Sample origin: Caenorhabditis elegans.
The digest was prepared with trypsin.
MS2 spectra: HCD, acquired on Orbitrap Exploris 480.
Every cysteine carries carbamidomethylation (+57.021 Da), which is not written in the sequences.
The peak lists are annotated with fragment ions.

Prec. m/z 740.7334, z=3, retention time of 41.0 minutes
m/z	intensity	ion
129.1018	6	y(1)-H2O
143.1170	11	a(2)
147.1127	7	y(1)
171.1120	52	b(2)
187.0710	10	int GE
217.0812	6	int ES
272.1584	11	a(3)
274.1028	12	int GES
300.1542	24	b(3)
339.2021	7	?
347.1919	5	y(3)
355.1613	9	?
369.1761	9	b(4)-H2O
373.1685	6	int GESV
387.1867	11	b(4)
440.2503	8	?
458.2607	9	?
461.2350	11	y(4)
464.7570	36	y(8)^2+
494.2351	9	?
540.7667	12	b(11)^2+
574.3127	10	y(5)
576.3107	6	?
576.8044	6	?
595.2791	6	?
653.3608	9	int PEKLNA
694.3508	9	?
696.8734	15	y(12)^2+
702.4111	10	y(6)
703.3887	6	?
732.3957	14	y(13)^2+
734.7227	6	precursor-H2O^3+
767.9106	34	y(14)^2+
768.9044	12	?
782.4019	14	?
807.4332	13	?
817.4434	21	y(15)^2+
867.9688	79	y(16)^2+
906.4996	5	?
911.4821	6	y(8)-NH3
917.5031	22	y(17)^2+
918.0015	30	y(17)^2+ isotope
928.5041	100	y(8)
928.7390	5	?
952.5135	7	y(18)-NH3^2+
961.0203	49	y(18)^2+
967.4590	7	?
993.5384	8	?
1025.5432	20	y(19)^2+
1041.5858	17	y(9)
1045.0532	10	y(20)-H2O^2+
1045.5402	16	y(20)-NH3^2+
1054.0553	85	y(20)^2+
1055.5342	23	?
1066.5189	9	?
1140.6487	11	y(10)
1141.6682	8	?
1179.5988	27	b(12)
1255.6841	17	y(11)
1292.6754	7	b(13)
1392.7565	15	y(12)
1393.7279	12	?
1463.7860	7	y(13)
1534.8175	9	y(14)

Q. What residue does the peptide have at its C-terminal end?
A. Lysine, written K.

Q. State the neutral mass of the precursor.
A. That works out to 2219.178 Da: (m/z − 1.00728) × 3.

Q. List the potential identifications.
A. IGESVTVAAHDVIPEKLNAEK - secure, 99%